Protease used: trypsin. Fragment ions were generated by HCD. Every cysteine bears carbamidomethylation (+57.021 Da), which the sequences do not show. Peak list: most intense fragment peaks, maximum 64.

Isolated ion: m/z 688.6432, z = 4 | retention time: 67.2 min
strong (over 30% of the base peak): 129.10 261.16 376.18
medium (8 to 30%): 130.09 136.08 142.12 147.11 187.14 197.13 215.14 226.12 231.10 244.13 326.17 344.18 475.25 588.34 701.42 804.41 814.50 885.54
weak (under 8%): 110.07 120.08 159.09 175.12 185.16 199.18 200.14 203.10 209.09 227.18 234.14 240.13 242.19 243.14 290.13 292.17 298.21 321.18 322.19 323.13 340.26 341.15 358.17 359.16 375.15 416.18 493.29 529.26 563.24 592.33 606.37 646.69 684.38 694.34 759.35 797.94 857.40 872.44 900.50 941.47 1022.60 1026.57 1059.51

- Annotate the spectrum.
  147.11,y1 +K
261.16,y2 +N
376.18,y3 +N(deam)
475.25,y4 +V
588.34,y5 +L
701.42,y6 +I
814.50,y7 +L
885.54,y8 +A
1022.60,y9 +H
215.14,b2 +IT
344.18,b3 +E
872.44,b8
646.69,b17³⁺
684.38,b18³⁺ +L
129.10,y1-H2O
130.09,y1-NH3
243.14,y2-H2O
244.13,y2-NH3
358.17,y3-H2O
359.16,y3-NH3
197.13,b2-H2O
326.17,b3-H2O
187.14,a2
199.18,internal LI-CO
203.10,internal TE-CO
227.18,internal LI
231.10,internal TE
242.19,internal IK
298.21,internal ALI
322.19,internal LHA
340.26,internal LIL
416.18,internal KDGD
493.29,internal KNLH
110.07,immonium H
120.08,immonium F

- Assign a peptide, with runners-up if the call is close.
  ITEIKDGDFKNLKNLHALILVN(deam)NK, confident, 98%
Probably mixed in: KESYSVYVYKVLKQVHPDTGISSK [z=4] - y2 234.14, y3 321.18, y6 592.33, b6 694.34, y8 804.41, b7 857.40, y9 941.47